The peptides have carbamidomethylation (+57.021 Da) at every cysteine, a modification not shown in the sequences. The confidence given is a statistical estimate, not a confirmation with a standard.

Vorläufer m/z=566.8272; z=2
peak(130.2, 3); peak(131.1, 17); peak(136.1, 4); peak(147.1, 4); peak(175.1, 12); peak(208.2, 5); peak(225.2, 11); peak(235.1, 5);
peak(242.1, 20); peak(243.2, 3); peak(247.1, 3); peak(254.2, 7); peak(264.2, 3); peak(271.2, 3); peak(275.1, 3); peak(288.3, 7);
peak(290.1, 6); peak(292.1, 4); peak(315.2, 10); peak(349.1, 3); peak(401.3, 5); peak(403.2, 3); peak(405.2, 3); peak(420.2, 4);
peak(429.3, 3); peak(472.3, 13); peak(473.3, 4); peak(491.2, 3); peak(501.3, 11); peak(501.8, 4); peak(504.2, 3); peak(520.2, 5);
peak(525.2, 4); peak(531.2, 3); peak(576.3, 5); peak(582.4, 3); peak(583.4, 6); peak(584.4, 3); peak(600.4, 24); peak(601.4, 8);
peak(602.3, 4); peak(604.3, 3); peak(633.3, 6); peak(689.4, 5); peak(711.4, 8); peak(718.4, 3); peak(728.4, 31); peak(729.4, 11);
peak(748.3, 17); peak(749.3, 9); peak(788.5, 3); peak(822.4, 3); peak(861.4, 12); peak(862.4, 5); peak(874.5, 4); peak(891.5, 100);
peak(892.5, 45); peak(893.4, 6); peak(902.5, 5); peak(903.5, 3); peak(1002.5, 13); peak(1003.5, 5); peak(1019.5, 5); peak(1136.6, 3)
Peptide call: LQYQQAILR
Est. probability: 99%
Not ruled out: n/a
Mods: none
Precursor mass error: -0.2 ppm
Share of listed intensity explained: 62%
Bond coverage: 8 of 8
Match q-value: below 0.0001
Precursor neutral mass: 1131.640 Da
Explained peaks:
ion	m/z
immonium Y	136.1
y1	175.1
b2-NH3	225.2
b2	242.1
y2-NH3	271.2
y2	288.3
y3	401.3
b3	405.2
y4	472.3
y4 isotope	473.3
y5-H2O	582.4
y5-NH3	583.4
y5-NH3 isotope	584.4
y5	600.4
y5 isotope	601.4
y6-NH3	711.4
y6	728.4
y6 isotope	729.4
y7-NH3	874.5
y7	891.5
y7 isotope	892.5
y8-NH3	1002.5
y8-NH3 isotope	1003.5
y8	1019.5

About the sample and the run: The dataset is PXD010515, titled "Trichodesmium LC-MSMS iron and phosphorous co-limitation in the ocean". Origin (species): Trichodesmium erythraeum IMS101. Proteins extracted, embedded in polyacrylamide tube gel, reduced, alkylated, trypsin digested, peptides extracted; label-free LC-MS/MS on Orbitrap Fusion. Sample details: strain: IMS101. The sample was digested using trypsin. The peptides were measured on Orbitrap Fusion. Fragment masses are of low resolution, good to about 0.5 m/z.